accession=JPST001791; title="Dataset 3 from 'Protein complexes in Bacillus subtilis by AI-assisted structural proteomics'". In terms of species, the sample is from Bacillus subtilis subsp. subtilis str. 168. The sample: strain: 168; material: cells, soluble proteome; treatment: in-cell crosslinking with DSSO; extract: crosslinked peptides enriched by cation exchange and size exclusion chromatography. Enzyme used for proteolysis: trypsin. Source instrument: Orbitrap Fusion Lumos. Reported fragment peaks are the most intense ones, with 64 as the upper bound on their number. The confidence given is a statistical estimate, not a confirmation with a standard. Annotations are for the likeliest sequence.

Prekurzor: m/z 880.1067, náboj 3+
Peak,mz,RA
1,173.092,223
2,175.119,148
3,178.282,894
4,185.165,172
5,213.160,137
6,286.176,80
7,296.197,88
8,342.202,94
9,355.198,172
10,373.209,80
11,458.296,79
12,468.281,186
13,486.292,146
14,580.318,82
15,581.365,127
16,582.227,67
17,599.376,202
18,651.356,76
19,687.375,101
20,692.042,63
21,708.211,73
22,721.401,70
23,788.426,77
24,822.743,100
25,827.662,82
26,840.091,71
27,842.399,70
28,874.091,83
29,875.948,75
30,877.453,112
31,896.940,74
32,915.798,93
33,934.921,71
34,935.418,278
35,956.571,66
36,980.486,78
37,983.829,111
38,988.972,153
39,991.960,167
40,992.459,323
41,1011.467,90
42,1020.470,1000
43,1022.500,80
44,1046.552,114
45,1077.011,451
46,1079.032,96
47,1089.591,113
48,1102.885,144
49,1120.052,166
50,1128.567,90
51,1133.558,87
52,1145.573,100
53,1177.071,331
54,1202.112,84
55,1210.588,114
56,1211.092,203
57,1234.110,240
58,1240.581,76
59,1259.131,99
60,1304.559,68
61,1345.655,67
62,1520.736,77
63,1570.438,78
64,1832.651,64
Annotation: y4 = 580.318, y5 = 651.356, y7 = 877.453, y16++ = 935.418, y17++ = 991.960, y18++ = 1020.470, y19++ = 1077.011, y20++ = 1133.558, y21++ = 1177.071, y22+++ = 822.743, b2 = 173.092, b3 = 286.176, b4 = 373.209, b5 = 486.292, b6 = 599.376, y18-H2O++ = 1011.467, b4-H2O = 355.198, b5-H2O = 468.281, b6-H2O = 581.365, a5 = 458.296, int. LLD = 342.202, y17++ isotope = 992.459
First choice: TAISLLGLLDSEADTM[Oxidation]NPEANYRK
Estimated confidence: strong, 90%
Modified residues: oxidation on M16
Formula: C112H184N30O41S
Theoretical neutral mass: 2637.2956 Da
Precursor mass error: +1.0 ppm
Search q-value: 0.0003
Source protein: Citrate synthase 2 (citZ, P39120)
Residues whose order the peaks leave open: T1-A2, L9-N17, P18-E19, N21-K24